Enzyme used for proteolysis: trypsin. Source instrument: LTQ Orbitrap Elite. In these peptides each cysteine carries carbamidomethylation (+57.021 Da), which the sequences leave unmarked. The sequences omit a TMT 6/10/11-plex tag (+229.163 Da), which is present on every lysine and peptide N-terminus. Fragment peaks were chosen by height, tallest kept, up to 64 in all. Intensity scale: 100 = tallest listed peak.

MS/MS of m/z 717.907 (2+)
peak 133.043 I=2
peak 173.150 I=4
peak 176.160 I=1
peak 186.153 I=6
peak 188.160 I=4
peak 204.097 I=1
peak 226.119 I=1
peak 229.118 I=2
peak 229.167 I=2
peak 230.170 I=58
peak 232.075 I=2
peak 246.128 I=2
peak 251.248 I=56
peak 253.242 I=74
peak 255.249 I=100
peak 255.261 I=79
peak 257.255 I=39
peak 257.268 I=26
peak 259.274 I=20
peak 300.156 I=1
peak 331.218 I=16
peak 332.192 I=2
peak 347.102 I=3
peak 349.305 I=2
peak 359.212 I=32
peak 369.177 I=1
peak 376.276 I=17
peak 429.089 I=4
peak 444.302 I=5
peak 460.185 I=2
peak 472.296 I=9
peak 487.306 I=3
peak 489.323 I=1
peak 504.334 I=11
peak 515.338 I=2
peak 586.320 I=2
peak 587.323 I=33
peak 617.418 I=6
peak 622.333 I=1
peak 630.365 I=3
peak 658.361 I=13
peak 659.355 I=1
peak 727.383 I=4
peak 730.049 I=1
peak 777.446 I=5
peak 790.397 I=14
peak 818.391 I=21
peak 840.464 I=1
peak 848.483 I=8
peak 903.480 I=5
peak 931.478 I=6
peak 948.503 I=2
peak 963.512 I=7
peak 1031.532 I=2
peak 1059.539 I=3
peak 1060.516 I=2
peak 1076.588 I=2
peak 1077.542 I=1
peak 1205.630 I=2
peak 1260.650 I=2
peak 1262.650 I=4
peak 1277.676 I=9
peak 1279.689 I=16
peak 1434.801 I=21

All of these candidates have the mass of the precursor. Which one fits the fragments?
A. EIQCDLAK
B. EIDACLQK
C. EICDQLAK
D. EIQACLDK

Chosen: B (EIDACLQK).

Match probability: 0.99
Assignments: 133.043 (immonium C(cam)), 230.170 (cleaved tag), 300.156 (int(IDA)), 331.218 (a1), 347.102 (int(DAC)), 359.212 (b1), 376.276 (y1), 444.302 (a2), 460.185 (int(IDAC)), 472.296 (b2), 487.306 (y2-NH3), 504.334 (y2), 587.323 (b3), 617.418 (y3), 630.365 (a4), 658.361 (b4), 777.446 (y4), 790.397 (a5), 818.391 (b5), 848.483 (y5), 903.480 (a6), 931.478 (b6), 963.512 (y6), 1031.532 (a7), 1059.539 (b7), 1076.588 (y7), 1434.801 (parent)